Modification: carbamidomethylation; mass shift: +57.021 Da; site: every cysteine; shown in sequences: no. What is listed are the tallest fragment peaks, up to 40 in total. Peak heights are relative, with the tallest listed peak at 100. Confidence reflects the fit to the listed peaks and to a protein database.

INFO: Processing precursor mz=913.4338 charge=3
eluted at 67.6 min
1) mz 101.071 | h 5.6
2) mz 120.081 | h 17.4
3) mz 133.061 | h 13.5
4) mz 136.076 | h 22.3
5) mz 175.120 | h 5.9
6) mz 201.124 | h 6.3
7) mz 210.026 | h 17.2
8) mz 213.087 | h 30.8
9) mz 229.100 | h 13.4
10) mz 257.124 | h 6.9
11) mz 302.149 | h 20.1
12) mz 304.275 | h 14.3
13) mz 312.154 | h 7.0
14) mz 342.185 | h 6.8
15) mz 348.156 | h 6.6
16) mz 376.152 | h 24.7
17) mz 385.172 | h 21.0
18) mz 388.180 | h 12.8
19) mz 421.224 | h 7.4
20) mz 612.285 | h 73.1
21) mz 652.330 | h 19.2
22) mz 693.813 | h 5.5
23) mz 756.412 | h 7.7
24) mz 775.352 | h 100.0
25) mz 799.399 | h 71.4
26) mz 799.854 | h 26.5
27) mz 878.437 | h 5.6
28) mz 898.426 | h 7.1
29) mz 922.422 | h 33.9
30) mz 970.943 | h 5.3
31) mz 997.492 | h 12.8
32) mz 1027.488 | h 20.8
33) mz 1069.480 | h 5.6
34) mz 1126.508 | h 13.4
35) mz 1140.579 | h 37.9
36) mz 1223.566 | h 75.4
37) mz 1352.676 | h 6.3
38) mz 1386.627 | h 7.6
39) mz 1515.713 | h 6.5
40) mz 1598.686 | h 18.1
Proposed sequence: PATDPGLFPMIPDYPGFFPSQCQR, probability 0.99
PTMs: only the fixed ones; Molecular formula: C126H180N30O35S2; Theoretical neutral mass: 2737.2669 Da; Error: +4.6 ppm; Protein: E3 SUMO-protein ligase EGR2 (EGR2, P11161); Position in protein: 213-236; Organism: Homo sapiens; Observed mass: 2737.280 Da
Peak annotations:
1) mz 101.071 | h 5.6 | ion Imm-Q
2) mz 120.081 | h 17.4 | ion Imm-F
3) mz 133.061 | h 13.5 | ion ?
4) mz 136.076 | h 22.3 | ion Imm-Y
5) mz 175.120 | h 5.9 | ion y1
6) mz 201.124 | h 6.3 | ion ?
7) mz 210.026 | h 17.2 | ion ?
8) mz 213.087 | h 30.8 | ion int. DP
9) mz 229.100 | h 13.4 | ion int. PM
10) mz 257.124 | h 6.9 | ion ?
11) mz 302.149 | h 20.1 | ion int. PGF
12) mz 304.275 | h 14.3 | ion ?
13) mz 312.154 | h 7.0 | ion ?
14) mz 342.185 | h 6.8 | ion int. PMI
15) mz 348.156 | h 6.6 | ion ?
16) mz 376.152 | h 24.7 | ion int. PDY
17) mz 385.172 | h 21.0 | ion b4
18) mz 388.180 | h 12.8 | ion y6 2+
19) mz 421.224 | h 7.4 | ion ?
20) mz 612.285 | h 73.1 | ion y10 2+
21) mz 652.330 | h 19.2 | ion b7
22) mz 693.813 | h 5.5 | ion y11 2+
23) mz 756.412 | h 7.7 | ion ?
24) mz 775.352 | h 100.0 | ion y6
25) mz 799.399 | h 71.4 | ion b8
26) mz 799.854 | h 26.5 | ion y13 2+
27) mz 878.437 | h 5.6 | ion b9-H2O
28) mz 898.426 | h 7.1 | ion ?
29) mz 922.422 | h 33.9 | ion y7
30) mz 970.943 | h 5.3 | ion ?
31) mz 997.492 | h 12.8 | ion ?
32) mz 1027.488 | h 20.8 | ion b10
33) mz 1069.480 | h 5.6 | ion y8
34) mz 1126.508 | h 13.4 | ion y9
35) mz 1140.579 | h 37.9 | ion b11
36) mz 1223.566 | h 75.4 | ion y10
37) mz 1352.676 | h 6.3 | ion b13
38) mz 1386.627 | h 7.6 | ion y11
39) mz 1515.713 | h 6.5 | ion b14
40) mz 1598.686 | h 18.1 | ion y13

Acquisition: The sample analysed here came from Homo sapiens. Experimental condition: strain: U2OS; material: cells; method: Q Exactive HF; fraction: F5. The peptides come from proteins digested with trypsin. For these spectra the fragmentation method was HCD.